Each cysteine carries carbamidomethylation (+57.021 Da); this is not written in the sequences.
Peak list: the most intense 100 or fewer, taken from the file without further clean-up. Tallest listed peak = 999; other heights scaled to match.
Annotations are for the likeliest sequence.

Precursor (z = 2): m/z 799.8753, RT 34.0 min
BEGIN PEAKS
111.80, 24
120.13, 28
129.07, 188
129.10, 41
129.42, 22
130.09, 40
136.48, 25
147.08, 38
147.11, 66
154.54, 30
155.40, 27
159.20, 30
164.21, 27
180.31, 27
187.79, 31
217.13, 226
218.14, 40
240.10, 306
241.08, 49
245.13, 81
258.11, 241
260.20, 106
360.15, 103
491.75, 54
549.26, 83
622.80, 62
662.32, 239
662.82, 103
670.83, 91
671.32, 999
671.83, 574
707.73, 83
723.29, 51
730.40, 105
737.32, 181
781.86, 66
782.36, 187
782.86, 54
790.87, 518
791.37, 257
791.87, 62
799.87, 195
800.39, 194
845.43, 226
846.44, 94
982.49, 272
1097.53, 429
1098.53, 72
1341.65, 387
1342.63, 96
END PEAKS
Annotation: 147.11 y1 +K, 260.20 y2 +L, 730.40 y6, 845.43 y7 +D, 982.49 y8 +H, 491.75 y8++, 1097.53 y9 +N[+0.9840], 549.26 y9++, 622.80 y10++ +F, 1341.65 y11 +P, 671.32 y11++, 258.11 b2 +EQ, 129.10 y1-H2O, 130.09 y1-NH3, 662.32 y11-H2O++, 240.10 b2-H2O, 241.08 b2-NH3, 790.87 parent-H2O++, 799.87 parent++, 217.13 internal PF-CO, 245.13 internal PF, 360.15 internal PFN[+0.9840], 218.14 internal PF-CO isotope, 662.82 y11-H2O++ isotope, 671.83 y11++ isotope, 791.37 parent-H2O++ isotope, 791.87 parent-H2O++ 2nd isotope, 846.44 y7 isotope, 1098.53 y9 isotope
Best hit: EQPFN[+0.9840]HDINNELK (0.99)
Calculated mass: 1597.7373 Da | Precursor error: -0.8 ppm | Explained intensity: 80% | Cleavages seen: 8 of 12 | From protein: Inactive peptidyl-prolyl cis-trans isomerase FKBP6 (FKBP6, O75344) | Residues: 282-294 | Neutral mass: 1597.736 Da

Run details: organism=Homo sapiens. The digest was prepared with trypsin. Fragmentation: HCD.